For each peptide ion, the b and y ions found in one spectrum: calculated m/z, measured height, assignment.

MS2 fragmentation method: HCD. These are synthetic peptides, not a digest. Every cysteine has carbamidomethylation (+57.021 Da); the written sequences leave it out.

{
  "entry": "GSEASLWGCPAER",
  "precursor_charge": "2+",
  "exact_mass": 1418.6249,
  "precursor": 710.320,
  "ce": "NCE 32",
  "peaks": [[145.0608,4,"b(2)"],[175.1190,9,"y(1)"],[274.1034,7,"b(3)"],[304.1616,1,"y(2)"],[345.1405,6,"b(4)"],[432.1725,3,"b(5)"],[438.1951,4,"y(7)++"],[472.2514,21,"y(4)"],[545.2566,3,"b(6)"],[632.2820,12,"y(5)"],[689.3035,83,"y(6)"],[731.3359,3,"b(7)"],[875.3829,100,"y(7)"],[988.4669,29,"y(8)"],[1075.4989,34,"y(9)"],[1146.5360,10,"y(10)"]]
}

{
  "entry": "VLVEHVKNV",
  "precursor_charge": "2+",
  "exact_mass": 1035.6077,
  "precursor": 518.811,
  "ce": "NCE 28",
  "peaks": [[118.0863,4,"y(1)"],[213.1598,100,"b(2)"],[232.1292,26,"y(2)"],[298.6794,7,"y(5)++"],[312.2282,13,"b(3)"],[360.2242,27,"y(3)"],[363.2007,9,"y(6)++"],[403.2502,5,"b(7)++"],[412.7349,51,"y(7)++"],[441.2708,5,"b(4)"],[459.2926,16,"y(4)"],[460.2716,26,"b(8)++"],[469.2769,77,"y(8)++"],[578.3297,26,"b(5)"],[596.3515,34,"y(5)"],[677.3981,29,"b(6)"],[725.3940,45,"y(6)"],[805.4930,19,"b(7)"],[824.4625,95,"y(7)"],[919.5359,5,"b(8)"],[937.5466,25,"y(8)"]]
}

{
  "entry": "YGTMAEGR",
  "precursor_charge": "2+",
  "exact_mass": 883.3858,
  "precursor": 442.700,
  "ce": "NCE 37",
  "peaks": [[175.1190,19,"y(1)"],[221.0921,41,"b(2)"],[232.1404,67,"y(2)"],[282.1339,1,"y(5)++"],[322.1397,13,"b(3)"],[361.1830,23,"y(3)"],[432.2201,100,"y(4)"],[563.2606,63,"y(5)"],[664.3083,39,"y(6)"],[721.3298,93,"y(7)"]]
}

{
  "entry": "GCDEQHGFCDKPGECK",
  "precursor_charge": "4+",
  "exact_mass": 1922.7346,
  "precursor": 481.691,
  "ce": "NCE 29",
  "peaks": [[147.1128,4,"y(1)"],[218.0594,13,"b(2)"],[295.6338,7,"y(5)++"],[307.1435,6,"y(2)"],[359.6812,3,"y(6)++"],[445.5254,2,"y(11)+++"],[488.2116,3,"y(12)+++"],[493.2075,4,"y(4)"],[497.2101,2,"y(8)++"],[531.2258,10,"y(13)+++"],[569.5681,100,"y(14)+++"],[570.7443,3,"y(9)++"],[590.2603,17,"y(5)"],[599.2550,12,"y(10)++"],[667.7844,10,"y(11)++"],[731.8137,2,"y(12)++"]]
}

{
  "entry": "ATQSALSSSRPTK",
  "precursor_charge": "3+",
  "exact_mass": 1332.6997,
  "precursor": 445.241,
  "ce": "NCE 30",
  "peaks": [[147.1128,26,"y(1)"],[173.0921,46,"b(2)"],[381.7089,42,"y(7)++"],[438.2509,35,"y(8)++"],[473.7694,29,"y(9)++"],[517.2855,100,"y(10)++"],[572.3038,51,"b(6)"],[581.3148,58,"y(11)++"],[588.3464,12,"y(5)"],[675.3784,38,"y(6)"],[762.4105,89,"y(7)"],[875.4945,22,"y(8)"]]
}